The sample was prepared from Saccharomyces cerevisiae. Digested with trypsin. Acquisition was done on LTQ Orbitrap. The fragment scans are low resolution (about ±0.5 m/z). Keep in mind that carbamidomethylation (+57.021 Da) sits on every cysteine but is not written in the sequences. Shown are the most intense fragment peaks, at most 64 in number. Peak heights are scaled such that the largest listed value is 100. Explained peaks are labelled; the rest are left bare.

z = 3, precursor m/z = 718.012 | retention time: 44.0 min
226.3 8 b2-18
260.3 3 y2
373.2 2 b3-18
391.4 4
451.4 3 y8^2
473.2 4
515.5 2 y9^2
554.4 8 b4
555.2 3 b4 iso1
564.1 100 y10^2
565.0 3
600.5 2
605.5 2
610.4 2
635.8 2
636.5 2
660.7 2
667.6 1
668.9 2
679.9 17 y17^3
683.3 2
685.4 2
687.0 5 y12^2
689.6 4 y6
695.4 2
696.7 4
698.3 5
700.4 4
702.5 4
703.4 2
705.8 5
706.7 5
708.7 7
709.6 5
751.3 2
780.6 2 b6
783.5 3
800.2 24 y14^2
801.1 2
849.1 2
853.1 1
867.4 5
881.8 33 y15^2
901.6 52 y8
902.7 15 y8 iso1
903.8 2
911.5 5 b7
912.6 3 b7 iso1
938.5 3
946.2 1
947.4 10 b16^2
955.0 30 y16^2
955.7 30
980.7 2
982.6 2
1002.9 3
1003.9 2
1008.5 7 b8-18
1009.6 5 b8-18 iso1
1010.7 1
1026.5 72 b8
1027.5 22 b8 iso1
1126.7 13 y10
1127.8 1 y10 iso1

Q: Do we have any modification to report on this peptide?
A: Negative.

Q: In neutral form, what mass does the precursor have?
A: 2151.014 Da, found by subtracting 1.00728 from the m/z and multiplying the difference by 3.

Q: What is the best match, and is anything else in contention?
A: {"DKFYPEMDPKPDSNVEIK": 0.99}

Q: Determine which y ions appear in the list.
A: y2, y6, y8, y9, y10, y12, y14, y15, y16 and y17.

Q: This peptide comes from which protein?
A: Homocitrate dehydratase, mitochondrial (ACO2, P39533), residues 544 to 561.

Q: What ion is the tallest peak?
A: The ion observed at m/z 564.1 is y10^2. It represents the last 10 residues (PKPDSNVEIK), charge 2+.

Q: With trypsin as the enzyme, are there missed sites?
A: n = 1; after K2.